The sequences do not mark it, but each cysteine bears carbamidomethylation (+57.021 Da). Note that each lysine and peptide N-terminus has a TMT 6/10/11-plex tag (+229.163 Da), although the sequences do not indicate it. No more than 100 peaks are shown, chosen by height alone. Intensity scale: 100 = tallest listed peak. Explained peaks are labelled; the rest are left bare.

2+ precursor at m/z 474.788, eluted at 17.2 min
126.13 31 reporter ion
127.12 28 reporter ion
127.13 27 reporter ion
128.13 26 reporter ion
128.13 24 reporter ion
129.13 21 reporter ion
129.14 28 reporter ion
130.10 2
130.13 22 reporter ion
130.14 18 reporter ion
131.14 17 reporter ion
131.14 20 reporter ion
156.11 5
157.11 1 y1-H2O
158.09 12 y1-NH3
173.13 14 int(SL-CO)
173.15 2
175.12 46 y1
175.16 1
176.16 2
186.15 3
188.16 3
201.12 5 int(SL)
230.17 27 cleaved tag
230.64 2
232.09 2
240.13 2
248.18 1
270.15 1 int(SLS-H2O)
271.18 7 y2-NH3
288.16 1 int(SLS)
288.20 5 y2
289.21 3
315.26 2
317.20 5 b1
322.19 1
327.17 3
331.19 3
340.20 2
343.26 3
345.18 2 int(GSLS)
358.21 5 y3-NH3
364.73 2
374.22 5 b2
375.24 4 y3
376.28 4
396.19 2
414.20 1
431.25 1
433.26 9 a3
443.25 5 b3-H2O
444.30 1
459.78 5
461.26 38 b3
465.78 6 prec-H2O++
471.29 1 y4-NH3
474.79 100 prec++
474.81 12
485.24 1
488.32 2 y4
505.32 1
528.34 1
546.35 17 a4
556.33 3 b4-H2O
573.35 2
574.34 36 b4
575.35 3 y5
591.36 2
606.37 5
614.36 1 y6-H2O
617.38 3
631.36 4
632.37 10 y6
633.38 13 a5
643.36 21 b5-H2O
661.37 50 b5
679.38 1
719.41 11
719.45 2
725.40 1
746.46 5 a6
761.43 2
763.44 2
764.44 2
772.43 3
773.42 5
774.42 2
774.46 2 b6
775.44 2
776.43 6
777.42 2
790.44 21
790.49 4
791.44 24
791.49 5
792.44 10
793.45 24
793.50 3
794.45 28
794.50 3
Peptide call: SGSLSIR
Estimated confidence: high
Alternative assignments: SGSLSLR - very low
I/L variants: identical fragment masses.
Formula: C37[13C]4H74N11[15N]O13
Calculated mass: 947.5603 Da
Intensity explained: 75%
Backbone bonds with an ion: 6 of 6
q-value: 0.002

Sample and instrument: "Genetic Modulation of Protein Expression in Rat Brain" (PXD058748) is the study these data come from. The sample under study is from Rattus norvegicus. Recorded for this sample: material: whole brain. The digestion used trypsin. Tandem mass spectra were obtained on Orbitrap Fusion by means of HCD fragmentation.